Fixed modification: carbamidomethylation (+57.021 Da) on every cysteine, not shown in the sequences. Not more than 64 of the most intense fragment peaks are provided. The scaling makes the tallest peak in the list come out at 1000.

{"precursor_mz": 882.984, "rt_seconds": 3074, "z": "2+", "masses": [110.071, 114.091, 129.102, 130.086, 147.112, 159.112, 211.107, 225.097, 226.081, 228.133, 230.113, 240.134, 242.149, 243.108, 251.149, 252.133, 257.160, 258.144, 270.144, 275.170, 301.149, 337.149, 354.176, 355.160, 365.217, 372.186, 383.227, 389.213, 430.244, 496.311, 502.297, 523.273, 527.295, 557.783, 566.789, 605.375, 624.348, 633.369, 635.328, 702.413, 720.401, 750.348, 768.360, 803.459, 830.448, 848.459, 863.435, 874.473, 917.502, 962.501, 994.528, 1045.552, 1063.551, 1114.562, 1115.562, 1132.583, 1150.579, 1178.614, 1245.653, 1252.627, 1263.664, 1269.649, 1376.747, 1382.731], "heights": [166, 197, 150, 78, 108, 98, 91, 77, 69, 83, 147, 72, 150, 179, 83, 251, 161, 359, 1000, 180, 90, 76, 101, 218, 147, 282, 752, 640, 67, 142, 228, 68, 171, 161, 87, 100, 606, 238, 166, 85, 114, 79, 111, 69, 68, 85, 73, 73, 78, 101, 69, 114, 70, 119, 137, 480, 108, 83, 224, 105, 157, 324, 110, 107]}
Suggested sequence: (ac)-VQLLHSQNTSLINQK, near certain, 99%
Explained intensity: 78%
Ions assigned: {"Imm-H": 110.071, "a1": 114.091, "y1-H2O": 129.102, "y1-NH3": 130.086, "y1": 147.112, "int HS": 225.097, "int IN": 228.133, "a2": 242.149, "int QN": 243.108, "int LH": 251.149, "b2-H2O": 252.133, "y2-H2O": 257.160, "y2-NH3": 258.144, "b2": 270.144, "y2": 275.170, "b3-H2O": 365.217, "y3-NH3": 372.186, "b3": 383.227, "y3": 389.213, "b4": 496.311, "y4": 502.297, "b9-H2O++": 523.273, "b10-H2O++": 566.789, "a5": 605.375, "b5": 633.369, "y11++": 635.328, "y6": 702.413, "b6": 720.401, "y7": 803.459, "b7-H2O": 830.448, "b7": 848.459, "precursor-NH3++": 874.473, "y8": 917.502, "b8": 962.501, "y9": 1045.552, "b9": 1063.551, "y10-NH3": 1115.562, "y10": 1132.583, "b10": 1150.579, "b11-H2O": 1245.653, "y11-NH3": 1252.627, "b11": 1263.664, "y11": 1269.649, "b12": 1376.747, "y12": 1382.731}

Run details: The sample was prepared from Homo sapiens. Recorded for this sample: clinical group: histologically normal; time: adult; material: heart; extract: SDS-PAGE gel protein fractionation; method: gel fractionation, LTQ Orbitrap Elite; fraction: 05. Peptides were produced with trypsin as the protease. Frag. method: HCD.